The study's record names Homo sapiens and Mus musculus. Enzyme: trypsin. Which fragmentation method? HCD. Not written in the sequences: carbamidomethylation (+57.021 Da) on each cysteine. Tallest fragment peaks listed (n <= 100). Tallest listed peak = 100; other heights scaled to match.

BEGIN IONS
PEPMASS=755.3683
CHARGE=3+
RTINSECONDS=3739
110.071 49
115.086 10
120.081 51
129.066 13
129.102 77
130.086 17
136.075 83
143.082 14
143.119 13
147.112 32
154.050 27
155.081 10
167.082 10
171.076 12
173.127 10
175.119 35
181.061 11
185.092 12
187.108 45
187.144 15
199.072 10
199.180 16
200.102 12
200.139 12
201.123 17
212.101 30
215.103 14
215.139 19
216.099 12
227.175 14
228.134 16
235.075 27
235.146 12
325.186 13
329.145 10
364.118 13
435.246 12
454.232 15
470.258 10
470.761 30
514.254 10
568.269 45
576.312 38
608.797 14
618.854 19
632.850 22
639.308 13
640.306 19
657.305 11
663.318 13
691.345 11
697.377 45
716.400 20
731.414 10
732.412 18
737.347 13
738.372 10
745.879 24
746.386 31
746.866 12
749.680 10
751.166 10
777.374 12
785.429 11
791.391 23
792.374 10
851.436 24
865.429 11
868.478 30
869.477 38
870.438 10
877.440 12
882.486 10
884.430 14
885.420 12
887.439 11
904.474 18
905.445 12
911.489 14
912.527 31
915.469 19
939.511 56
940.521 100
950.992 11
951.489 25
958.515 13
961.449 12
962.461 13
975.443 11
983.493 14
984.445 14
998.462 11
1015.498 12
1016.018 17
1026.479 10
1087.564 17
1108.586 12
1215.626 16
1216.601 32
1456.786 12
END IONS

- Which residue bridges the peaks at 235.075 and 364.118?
  The difference is 129.043, which corresponds to glutamate (E), residue mass 129.043.

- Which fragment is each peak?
  129.102: y1-H2O | 130.086: y1-NH3 | 147.112: y1 | 171.076: b2-CH4SO | 200.139: y2-H2O | 201.123: y2-NH3 | 235.075: b2 | 364.118: b3 | 470.761: y9-H2O(2+) | 716.400: y7 | 749.680: precursor-NH3(3+) | 785.429: y14(2+) | 915.469: y16(2+) | 940.521: y9-H2O | 950.992: y17(2+) | 951.489: y17(2+)+i | 958.515: y9 | 1015.498: y18(2+) | 1087.564: y10 | 1215.626: y11 | 1456.786: y13

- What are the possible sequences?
  SM[+15.9949]EAEMIQLQEELAAAERAK
How sure: 99%